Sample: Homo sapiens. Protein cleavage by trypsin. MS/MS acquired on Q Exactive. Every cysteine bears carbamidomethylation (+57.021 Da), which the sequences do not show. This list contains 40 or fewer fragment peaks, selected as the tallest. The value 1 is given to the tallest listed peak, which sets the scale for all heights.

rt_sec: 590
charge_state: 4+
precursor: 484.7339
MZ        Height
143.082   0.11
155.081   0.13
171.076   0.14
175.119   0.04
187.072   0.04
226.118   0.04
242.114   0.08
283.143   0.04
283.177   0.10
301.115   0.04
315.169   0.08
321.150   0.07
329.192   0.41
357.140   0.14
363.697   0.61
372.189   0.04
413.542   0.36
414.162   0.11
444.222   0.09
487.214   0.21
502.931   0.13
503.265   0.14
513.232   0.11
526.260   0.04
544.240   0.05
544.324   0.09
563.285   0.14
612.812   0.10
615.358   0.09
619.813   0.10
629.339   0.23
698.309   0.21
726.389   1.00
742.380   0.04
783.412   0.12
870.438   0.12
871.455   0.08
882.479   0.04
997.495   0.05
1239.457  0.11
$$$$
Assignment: GDKGEPGGP(ox)GADGVPGKDGPR
Assignment confidence: fairly high
Modified residues: oxidation on P9
Precursor mass error: -0.9 ppm
Share of listed intensity explained: 79%
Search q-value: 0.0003
Protein: Collagen alpha-1(III) chain (COL3A1, P02461)
Species: Homo sapiens
Stretches of unproven order: G1-E5, P6-G7, G10-A11, G13-V14, G16-K17, G19-P20
Interpreted peaks: 726.389: y7, 363.697: y7^2+, 329.192: y3, 413.542: y13^3+, 629.339: y6, 487.214: b5, 698.309: b8, 357.140: int(P(ox)GAD), 563.285: y12^2+, 171.076: b4-NH3^2+, 155.081: int(PG), 414.162: int(P(ox)GADG), 513.232: int(P(ox)GADGV), 619.813: y13^2+, 283.177: int(PGK), 444.222: y4, 242.114: int(P(ox)GA), 315.169: y6^2+, 321.150: b7^2+, 997.495: y10, 283.143: b3-H2O, 175.119: y1, 882.479: y9, 526.260: y11-NH3^2+, 187.072: int(GE), 301.115: int(GADG)